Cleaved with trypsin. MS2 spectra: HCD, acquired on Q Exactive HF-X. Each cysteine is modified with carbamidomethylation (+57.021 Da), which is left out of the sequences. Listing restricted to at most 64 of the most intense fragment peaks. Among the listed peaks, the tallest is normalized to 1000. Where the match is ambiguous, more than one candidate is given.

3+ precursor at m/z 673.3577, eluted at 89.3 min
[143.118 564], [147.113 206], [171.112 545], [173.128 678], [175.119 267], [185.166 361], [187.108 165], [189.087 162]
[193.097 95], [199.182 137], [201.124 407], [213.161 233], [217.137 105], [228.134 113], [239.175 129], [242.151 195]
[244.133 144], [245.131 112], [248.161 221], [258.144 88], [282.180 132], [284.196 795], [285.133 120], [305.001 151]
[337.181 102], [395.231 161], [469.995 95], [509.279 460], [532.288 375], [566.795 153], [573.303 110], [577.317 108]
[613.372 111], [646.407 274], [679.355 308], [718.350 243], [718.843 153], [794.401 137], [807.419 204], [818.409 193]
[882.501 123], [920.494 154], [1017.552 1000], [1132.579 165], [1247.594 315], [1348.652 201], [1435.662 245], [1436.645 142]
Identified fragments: a(2) = 143.12, y(1) = 147.11, b(2) = 171.11, SL-CO internal = 173.13, LV-CO internal = 185.17, VS internal = 187.11, ST internal = 189.09, SL internal = 201.12, LV internal = 213.16, LQ internal = 242.15, y(2) = 248.16, b(3) = 284.20, FH internal = 285.13, y(3) = 395.23, y(8)^2 = 509.28, y(4) = 532.29, y(9)^2 = 566.80, y(5) = 679.36, y(12)^2 = 718.35, y(6) = 807.42, y(14)^2 = 818.41, y(7) = 920.49, y(8) = 1017.55, y(9) = 1132.58, y(10) = 1247.59, y(11) = 1348.65, y(12) = 1435.66
Peptide candidates:
1. GLLVSLSTDDPLQFHFTK, probability 0.99
Chemical formula: C93H144N22O28
Monoisotopic mass: 2017.0520 Da
Precursor error: -0.4 ppm
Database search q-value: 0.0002
Precursor neutral mass: 2017.051 Da